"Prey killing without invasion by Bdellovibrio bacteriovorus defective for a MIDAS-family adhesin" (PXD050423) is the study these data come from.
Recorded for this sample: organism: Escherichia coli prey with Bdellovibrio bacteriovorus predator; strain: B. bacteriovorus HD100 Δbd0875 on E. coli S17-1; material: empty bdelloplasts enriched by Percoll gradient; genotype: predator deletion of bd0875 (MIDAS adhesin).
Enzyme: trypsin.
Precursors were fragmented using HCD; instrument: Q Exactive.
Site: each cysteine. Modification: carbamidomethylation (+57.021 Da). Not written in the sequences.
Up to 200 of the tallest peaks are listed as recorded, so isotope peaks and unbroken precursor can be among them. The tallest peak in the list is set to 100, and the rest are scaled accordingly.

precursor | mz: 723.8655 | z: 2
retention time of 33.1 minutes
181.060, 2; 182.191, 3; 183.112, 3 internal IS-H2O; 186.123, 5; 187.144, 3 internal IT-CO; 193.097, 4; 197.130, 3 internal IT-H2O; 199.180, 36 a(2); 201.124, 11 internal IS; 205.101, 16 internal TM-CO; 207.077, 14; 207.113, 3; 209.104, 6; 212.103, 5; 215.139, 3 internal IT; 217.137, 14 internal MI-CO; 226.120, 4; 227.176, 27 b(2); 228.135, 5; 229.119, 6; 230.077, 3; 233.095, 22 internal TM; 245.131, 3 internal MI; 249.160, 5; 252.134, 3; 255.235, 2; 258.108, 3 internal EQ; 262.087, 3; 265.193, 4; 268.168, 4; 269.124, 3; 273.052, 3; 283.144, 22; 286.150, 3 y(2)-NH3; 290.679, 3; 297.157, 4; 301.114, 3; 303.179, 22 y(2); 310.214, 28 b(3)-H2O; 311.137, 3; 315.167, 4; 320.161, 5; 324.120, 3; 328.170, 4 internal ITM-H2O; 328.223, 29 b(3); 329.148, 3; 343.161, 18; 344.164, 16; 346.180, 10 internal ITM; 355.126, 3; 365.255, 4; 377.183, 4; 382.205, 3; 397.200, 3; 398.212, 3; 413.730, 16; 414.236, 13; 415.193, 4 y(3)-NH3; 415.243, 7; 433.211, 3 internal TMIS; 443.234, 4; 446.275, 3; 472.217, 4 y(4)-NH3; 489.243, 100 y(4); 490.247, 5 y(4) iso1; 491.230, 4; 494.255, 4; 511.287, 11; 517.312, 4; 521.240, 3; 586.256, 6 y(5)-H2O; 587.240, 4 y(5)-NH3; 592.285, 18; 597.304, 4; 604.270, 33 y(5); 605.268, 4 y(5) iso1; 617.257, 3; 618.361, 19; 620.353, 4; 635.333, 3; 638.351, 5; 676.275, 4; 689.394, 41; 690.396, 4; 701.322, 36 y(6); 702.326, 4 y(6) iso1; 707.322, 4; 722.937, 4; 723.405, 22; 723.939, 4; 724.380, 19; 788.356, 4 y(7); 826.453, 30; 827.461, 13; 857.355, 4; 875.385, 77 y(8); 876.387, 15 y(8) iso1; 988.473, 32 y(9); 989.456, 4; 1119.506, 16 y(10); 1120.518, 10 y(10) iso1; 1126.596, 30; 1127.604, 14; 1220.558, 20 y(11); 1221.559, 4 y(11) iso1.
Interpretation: LITMISSPN[Deamidated]GEQR 0.70; else LITMLSSPN[Deamidated]GEQR 0.30
The I/L forms fit the peaks equally well.
Observed mass: 1445.716 Da